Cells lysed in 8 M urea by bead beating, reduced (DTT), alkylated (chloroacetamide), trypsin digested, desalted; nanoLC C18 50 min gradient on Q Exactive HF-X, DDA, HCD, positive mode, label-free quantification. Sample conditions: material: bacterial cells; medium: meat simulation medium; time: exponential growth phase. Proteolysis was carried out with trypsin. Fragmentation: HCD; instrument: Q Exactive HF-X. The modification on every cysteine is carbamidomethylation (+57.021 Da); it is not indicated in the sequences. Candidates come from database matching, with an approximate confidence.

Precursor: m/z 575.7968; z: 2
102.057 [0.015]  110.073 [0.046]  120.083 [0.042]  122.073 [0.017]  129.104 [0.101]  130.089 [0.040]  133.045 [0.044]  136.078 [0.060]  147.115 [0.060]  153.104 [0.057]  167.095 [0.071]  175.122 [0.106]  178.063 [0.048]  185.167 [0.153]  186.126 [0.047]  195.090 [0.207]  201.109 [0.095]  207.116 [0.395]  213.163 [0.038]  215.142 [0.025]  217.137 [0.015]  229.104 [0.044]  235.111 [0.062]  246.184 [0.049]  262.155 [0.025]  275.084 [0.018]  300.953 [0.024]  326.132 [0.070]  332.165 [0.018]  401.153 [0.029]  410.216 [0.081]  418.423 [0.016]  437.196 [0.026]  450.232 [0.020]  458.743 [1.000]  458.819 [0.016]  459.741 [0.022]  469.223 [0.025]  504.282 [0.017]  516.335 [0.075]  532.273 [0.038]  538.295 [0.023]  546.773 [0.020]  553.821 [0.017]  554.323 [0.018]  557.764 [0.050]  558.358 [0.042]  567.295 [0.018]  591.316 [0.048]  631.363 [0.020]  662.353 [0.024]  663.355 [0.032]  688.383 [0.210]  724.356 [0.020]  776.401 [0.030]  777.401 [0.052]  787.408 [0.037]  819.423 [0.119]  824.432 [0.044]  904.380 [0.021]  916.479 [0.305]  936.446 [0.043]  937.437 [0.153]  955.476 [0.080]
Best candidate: SFPMGDKNVR
Confidence in the match: 99%
PTMs: none; Molecular formula: C49H79N15O15S; Monoisotopic mass: 1149.5601 Da; Matched intensity: 56%; Backbone bonds with an ion: 7 of 9; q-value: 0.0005; Protein: Probable manganese-dependent inorganic pyrophosphatase (ppaC, A0AAW8RHB5); Location: 206-215; Organism: Carnobacterium divergens; Measured neutral mass: 1149.579 Da; Order not shown by the fragments: K7-V9
Ions assigned:
  120.08 imm F
  175.12 y1
  201.11 internal PM-CO
  207.12 a2
  229.10 internal PM
  235.11 b2
  332.17 b3
  401.15 internal PMGD
  410.22 y7++
  450.23 y8-NH3++
  458.74 y8++
  516.34 y4
  532.27 y9++
  631.36 y5
  688.38 y6
  819.42 y7
  916.48 y8
Apparently also in the isolation window: VICNASLESR, charge 2, m/z 574.80; its peaks: b2 213.16, y2 262.16, y4 504.28, y5 591.32, y6 662.35, y7 776.40